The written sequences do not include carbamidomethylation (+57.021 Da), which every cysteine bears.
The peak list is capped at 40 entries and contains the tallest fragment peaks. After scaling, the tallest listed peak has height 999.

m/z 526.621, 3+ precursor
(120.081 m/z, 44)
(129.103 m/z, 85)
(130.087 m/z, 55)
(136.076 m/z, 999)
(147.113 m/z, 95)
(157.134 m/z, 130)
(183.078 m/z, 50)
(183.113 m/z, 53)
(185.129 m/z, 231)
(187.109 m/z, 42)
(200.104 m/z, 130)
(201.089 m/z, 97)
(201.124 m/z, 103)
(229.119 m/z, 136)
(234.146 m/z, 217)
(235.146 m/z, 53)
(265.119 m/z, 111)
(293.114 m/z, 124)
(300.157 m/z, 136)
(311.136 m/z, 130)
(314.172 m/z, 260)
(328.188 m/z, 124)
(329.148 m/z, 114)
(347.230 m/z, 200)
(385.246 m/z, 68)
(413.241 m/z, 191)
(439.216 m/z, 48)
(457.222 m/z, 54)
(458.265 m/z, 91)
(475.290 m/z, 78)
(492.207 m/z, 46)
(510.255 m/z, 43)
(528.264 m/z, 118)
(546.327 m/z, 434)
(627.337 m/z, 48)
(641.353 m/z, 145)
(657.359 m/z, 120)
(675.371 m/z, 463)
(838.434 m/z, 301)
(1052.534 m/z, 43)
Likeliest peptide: LAEVLDVYEAQLSK (prob. 99%)
PTMs: none
Elemental formula: C71H116N16O24
Monoisotopic mass: 1576.8348 Da
Intensity explained: 93%
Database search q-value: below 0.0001
Residues whose order the peaks leave open: L1-A2
Interpreted peaks: {"y1 +K": 147.113, "y2 +S": 234.146, "y3 +L": 347.230, "y4 +Q": 475.290, "y5 +A": 546.327, "y6 +E": 675.371, "y7 +Y": 838.434, "y9 +DV": 1052.534, "b2 +LA": 185.129, "b3 +E": 314.172, "b4 +V": 413.241, "b6 +LD": 641.353, "y1-H2O": 129.103, "y1-NH3": 130.087, "y4-NH3": 458.265, "y6-H2O": 657.359, "a2": 157.134, "a4": 385.246, "int AE-H2O": 183.078, "int LS-H2O": 183.113, "int AQ": 200.104, "int AE": 201.089, "int LS": 201.124, "int EV": 229.119, "int YE-CO": 265.119, "int YE": 293.114, "int AEV": 300.157, "int EAQ-H2O": 311.136, "int VLD": 328.188, "int EAQ": 329.148, "int YEAQ": 492.207, "Imm-Y": 136.076}

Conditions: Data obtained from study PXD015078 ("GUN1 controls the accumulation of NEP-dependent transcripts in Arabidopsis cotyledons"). Sample origin: Arabidopsis thaliana. Conditions of this sample: strain: Col-0; genotype: wild type; material: seedlings (cotyledons); treatment: none (no lincomycin); time: 6 days after sowing; extract: soluble protein fraction. Digested with trypsin. Data acquired on Q Exactive.